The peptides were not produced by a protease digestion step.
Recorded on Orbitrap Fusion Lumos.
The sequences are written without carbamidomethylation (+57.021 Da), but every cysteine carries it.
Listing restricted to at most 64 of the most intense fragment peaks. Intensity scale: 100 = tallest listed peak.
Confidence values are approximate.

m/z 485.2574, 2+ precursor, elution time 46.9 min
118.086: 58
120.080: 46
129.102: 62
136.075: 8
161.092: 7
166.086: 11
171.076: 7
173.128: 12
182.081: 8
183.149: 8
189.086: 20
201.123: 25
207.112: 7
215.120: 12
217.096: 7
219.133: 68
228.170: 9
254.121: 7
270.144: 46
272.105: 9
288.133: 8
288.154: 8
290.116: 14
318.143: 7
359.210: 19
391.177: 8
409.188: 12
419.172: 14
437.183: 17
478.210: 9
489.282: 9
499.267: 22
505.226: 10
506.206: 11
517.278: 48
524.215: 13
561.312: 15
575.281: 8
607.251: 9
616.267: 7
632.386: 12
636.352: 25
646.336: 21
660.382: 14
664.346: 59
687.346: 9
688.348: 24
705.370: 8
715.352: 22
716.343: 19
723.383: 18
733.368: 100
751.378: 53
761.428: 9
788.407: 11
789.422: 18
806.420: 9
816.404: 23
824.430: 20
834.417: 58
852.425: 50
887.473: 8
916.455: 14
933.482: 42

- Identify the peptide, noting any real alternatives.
  KVMGTFSTV
Confidence: 99%

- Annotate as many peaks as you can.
  y1 at 118.086, immonium F at 120.080, internal-ST-28 at 161.092, internal-ST-18 at 171.076, internal-ST at 189.086, y2-18 at 201.123, y2 at 219.133, b2 at 228.170, internal-MGT-18 at 272.105, y3-18 at 288.154, internal-MGT at 290.116, b3 at 359.210, internal-MGTF at 437.183, a5 at 489.282, b5-18 at 499.267, b5 at 517.278, a6 at 636.352, b6-18 at 646.336, b6 at 664.346, a7 at 723.383, b7-18 at 733.368, b7 at 751.378, a8 at 824.430, b8-18 at 834.417, b8 at 852.425